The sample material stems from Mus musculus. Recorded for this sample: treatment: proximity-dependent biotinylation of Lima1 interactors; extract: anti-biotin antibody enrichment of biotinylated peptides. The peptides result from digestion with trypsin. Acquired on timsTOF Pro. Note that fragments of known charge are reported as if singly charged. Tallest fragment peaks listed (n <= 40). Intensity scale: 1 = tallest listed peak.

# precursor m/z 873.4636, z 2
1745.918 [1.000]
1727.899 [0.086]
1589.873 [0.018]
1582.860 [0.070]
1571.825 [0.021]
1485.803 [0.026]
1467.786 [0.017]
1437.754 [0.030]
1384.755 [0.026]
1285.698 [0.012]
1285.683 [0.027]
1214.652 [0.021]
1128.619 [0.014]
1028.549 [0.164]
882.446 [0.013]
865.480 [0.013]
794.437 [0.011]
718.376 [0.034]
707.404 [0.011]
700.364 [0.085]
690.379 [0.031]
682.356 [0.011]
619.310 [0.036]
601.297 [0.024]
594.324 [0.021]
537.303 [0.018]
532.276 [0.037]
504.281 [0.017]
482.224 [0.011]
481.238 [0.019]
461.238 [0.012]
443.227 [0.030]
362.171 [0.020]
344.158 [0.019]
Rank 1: YPTVASVPHSIINGYK (high, 99%)
Modified residues: none; Precursor error: -1.2 ppm; Bond coverage: 11 of 15; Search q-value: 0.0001; Protein's organism: Mus musculus; Neutral mass: 1744.913 Da; Residues whose order the peaks leave open: P8-H9, N13-K16
Peak assignments: y4 at 481.24, y5 at 594.32, y6 at 707.40, y7 at 794.44, y9 at 1028.55, y11 at 1214.65, y12 at 1285.68, y13 at 1384.76, y14 at 1485.80, y15 at 1582.86, b3 at 362.17, b4 at 461.24, b5 at 532.28, b6 at 619.31, b7 at 718.38, y14-H2O at 1467.79, b3-H2O at 344.16, b4-H2O at 443.23, b6-H2O at 601.30, b7-H2O at 700.36, a5 at 504.28, a7 at 690.38, parent at 1745.92